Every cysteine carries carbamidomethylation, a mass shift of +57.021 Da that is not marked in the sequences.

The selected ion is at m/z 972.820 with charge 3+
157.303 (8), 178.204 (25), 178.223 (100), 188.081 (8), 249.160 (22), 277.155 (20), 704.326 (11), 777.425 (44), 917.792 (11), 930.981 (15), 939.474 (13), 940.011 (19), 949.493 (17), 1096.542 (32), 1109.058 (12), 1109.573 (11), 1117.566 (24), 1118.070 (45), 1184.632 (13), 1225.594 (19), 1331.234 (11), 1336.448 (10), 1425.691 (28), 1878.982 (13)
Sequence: YIMAGFPVCPK[+114.0429]LSLEFGDPASSLFR
Match confidence: 0.90
Next best: none in contention
Intensity explained: 55%
Protein: 2',5'-phosphodiesterase 12 (PDE12, Q6L8Q7)
Residues: 172-196
Species: Homo sapiens
Residues the ladder does not order: Y1-I2, M3-F6, P7-C9, P10-L12, S13-L14, G17-D18, P19-R25
Labelled peaks: 249.160 (a2), 277.155 (b2), 777.425 (y7), 930.981 (y16-NH3^2), 939.474 (y16^2), 949.493 (y9), 1096.542 (y10), 1109.058 (y19-NH3^2), 1117.566 (y19^2), 1118.070 (y19^2+i), 1225.594 (y11), 1425.691 (y13)

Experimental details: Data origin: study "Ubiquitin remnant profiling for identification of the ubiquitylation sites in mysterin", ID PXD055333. The sample was obtained from Homo sapiens. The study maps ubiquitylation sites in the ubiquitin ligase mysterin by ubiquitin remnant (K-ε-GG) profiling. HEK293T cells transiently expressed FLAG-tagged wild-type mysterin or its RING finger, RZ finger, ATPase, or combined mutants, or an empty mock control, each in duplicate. Experimental condition: strain: HEK293T; material: cells; genotype: mysterin RING finger mutant (H4014N) overexpression; extract: K-ε-GG ubiquitin remnant peptide enrichment. Enzymatic digestion was performed using trypsin. Instrument: Orbitrap Fusion Lumos (fragmentation by HCD).